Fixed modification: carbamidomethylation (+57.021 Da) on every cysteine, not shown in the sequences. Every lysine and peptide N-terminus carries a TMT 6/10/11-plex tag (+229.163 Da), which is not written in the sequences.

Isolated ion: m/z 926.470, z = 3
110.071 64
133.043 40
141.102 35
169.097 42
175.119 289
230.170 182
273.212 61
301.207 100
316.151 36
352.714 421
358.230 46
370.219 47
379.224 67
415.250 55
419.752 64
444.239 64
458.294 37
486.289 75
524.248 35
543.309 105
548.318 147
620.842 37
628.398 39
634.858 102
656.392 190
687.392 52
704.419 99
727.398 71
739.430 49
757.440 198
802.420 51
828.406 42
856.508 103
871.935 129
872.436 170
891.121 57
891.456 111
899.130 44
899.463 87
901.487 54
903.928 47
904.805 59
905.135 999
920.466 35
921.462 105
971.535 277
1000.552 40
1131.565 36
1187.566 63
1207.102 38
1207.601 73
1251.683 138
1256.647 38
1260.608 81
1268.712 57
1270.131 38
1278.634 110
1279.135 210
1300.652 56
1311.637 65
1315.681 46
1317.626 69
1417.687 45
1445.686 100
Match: AGGAGLTVDCEGQPAM(+15.99)VVDRPYLR, probability 99%
Mods: oxidation on M16; Elemental formula: C115[13C]4H194N33[15N]O38S2; Theoretical neutral mass: 2776.3839 Da; Explained intensity: 71%; Bonds covered: 16 of 23; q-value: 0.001; Protein: Glycine cleavage T-protein-like (Synpcc7942_0954, Q31PN5); Residues the ladder does not order: P14-D19, P21-L23
Fragment annotation: y1 175.119, y4 548.318, y5 704.419, y5^2 352.714, y15^2 903.928, b1 301.207, b2 358.230, b3 415.250, b4 486.289, b5 543.309, b6 656.392, b7 757.440, b8 856.508, b9 971.535, b10 1131.565, b11 1260.608, b12 1317.626, b13 1445.686, y5-17 687.392, y6-17 802.420, y7-17 901.487, y8-17 1000.552, y11-64 1268.712, y11-17 1315.681, y15-64^2 871.935, b7-18 739.430, a1 273.212, a4 458.294, a6 628.398, a13 1417.687, precursor-64^3 905.135, precursor-18^3 920.466, PA-28 internal 141.102, PA internal 169.097, TVD internal 316.151, imm C(cam) 133.043, tag ion 230.170, y15-64^2 iso1 872.436

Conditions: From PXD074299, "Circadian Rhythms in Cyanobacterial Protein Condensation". Sample: Synechococcus elongatus PCC 7942 = FACHB-805. Pellet and supernatant proteins chloroform-methanol extracted, trypsin digested, TMT labelled and fractionated; nano C18 Reprosil column, 180 min ACN gradient, Orbitrap Fusion Lumos DDA top20 HCD. Experimental condition: strain: PCC 7942; time: dawn; extract: insoluble pellet fraction. Peptides were generated by digestion with trypsin. Acquisition details: instrument Orbitrap Fusion Lumos, fragmentation HCD.